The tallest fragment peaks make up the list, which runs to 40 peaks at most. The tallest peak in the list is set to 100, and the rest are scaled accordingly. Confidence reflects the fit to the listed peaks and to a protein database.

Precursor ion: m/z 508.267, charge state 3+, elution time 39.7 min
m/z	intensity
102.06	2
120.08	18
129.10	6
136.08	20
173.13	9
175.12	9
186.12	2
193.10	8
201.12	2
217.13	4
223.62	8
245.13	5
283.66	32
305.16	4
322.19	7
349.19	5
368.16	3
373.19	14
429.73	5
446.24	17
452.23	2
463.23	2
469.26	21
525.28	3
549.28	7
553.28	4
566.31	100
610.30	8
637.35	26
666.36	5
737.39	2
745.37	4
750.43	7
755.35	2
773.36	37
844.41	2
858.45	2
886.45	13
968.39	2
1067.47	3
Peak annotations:
175.12	y1+
322.19	y2+
469.26	y3+
566.31	y4+
283.66	y4++
637.35	y5+
750.43	y6+
463.23	b5+
610.30	b6+
773.36	b7+
886.45	b8+
305.16	y2-NH3+
452.23	y3-NH3+
549.28	y4-NH3+
755.35	b7-H2O+
193.10	a2+
745.37	a7+
858.45	a8+
186.12	internal GK
217.13	internal PF-CO
245.13	internal PF
349.19	internal YGK
368.16	internal GFY
120.08	immonium F
136.08	immonium Y
Assignment: GYGKGFYLAPFFR
Estimated confidence: 99%
Modifications: none; Calculated monoisotopic mass: 1521.7769 Da; Matched intensity: 80%; Bond coverage: 8 of 12; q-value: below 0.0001; From protein: DUF3575 domain-containing protein (Celly_0556, F0RAJ8); Protein positions: 125-137

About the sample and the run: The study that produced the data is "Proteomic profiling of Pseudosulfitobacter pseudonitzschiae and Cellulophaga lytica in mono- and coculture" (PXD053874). Species listed for the study: Cellulophaga lytica and Pseudosulfitobacter pseudonitzschiae. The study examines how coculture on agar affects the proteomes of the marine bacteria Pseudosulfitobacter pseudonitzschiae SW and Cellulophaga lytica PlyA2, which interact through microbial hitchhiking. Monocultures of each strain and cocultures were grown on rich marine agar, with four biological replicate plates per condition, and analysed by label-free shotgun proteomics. Sample conditions: material: cells from agar colonies; medium: RMAR agar (1.2% agar). Cleaved with trypsin. Tandem mass spectra were obtained on Orbitrap Exploris 480 by means of HCD fragmentation.